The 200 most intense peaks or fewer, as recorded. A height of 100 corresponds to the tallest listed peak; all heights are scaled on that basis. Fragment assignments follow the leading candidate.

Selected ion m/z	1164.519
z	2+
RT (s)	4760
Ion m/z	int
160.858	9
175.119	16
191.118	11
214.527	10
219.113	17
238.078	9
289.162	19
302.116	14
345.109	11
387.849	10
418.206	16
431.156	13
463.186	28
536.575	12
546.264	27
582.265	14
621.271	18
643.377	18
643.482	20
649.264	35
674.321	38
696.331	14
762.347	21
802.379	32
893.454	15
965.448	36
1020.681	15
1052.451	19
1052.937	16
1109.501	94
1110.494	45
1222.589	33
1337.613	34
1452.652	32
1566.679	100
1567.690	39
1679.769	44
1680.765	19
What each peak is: y1 = 175.119, a2 = 191.118, b2 = 219.113, y2 = 289.162, internal DW = 302.116, y3 = 418.206, internal EDW = 431.156, b4 = 463.186, y4 = 546.264, a5 = 621.271, b5 = 649.264, y6 = 674.321, b6 = 762.347, y7 = 802.379, y8 = 965.448, y10 = 1109.501, y11 = 1222.589, y12 = 1337.613, y13 = 1452.652, y14 = 1566.679, y14 isotope = 1567.690, y15 = 1679.769, y15 isotope = 1680.765
Match: AFEDWLNDDLGSYQGAQENR (confident)
Molecular formula: C100H142N28O37
Explained intensity: 75%
Measured neutral mass: 2327.023 Da
Stretches of unproven order: A1-F2, E3-D4, G11-S12, G15-A16

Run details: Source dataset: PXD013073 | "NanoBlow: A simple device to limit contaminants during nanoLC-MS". Sample: Mus musculus. The study tests a simple gas-curtain device (NanoBlow) that keeps contaminant ions out of the mass spectrometer inlet during nanoLC-MS. A mouse brain tryptic digest was injected repeatedly at two peptide loads to follow contaminant build-up and peptide identifications over many injections. Sample conditions: material: brain tryptic digest; dose: 100 ng peptide injected. Protein cleavage by trypsin. Measured on Q Exactive (HCD).